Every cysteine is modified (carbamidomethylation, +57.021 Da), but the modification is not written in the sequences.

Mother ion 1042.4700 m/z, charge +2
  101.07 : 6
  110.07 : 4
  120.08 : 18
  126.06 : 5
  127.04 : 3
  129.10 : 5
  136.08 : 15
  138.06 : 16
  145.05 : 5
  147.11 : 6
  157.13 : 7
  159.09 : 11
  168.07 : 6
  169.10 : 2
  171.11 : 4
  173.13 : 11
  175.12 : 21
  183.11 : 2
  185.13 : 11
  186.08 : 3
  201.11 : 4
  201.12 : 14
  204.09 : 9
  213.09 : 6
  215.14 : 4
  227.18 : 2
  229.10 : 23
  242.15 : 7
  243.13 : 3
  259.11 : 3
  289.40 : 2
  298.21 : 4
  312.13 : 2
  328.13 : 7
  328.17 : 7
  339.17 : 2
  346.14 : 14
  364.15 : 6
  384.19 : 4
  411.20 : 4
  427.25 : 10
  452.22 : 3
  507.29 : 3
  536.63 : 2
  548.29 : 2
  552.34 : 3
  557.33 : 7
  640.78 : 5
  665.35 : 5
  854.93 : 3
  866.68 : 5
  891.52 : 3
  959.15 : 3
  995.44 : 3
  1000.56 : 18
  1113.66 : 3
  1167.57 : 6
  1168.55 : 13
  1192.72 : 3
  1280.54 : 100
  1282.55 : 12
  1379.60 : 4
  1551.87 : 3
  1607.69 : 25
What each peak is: 175.12: y1 +R; 548.29: y4 +EML; 995.44: y8; 1280.54: y11 +PGM; 640.78: y11(2+); 1379.60: y12 +V; 1607.69: y14 +PM; 364.15: b3 +EFS; 259.11: b2-18; 346.14: b3-18; 328.17: internal PMV; 120.08: Imm-F
Proposed sequence: EFSLPMVPGMTCGEEMLR 0.90
Modified residues: only the fixed ones; Molecular formula: C88H142N22O28S4; Mass error: +0.4 ppm; Intensity explained: 39%; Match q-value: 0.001; Source protein: DM10 domain-containing protein (Tb11.47.0006, Q387A9); Observed mass: 2082.925 Da; Residues the ladder does not order: E1-S3, P5-M6, P8-M10, T11-E14, E15-L17

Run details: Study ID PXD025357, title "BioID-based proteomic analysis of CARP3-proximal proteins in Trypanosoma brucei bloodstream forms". Taxonomy: Trypanosoma brucei. BioID streptavidin enrichment; short SDS-PAGE single band, reduction, alkylation, in-gel trypsin digest; nanoLC C18 108 min gradient on Q Exactive, positive mode, top-12 data-dependent HCD. Sample details: material: cells; time: bloodstream form. Digested with trypsin. These spectra were measured on Q Exactive. The software merged each recognised isotope cluster into one peak at charge 1.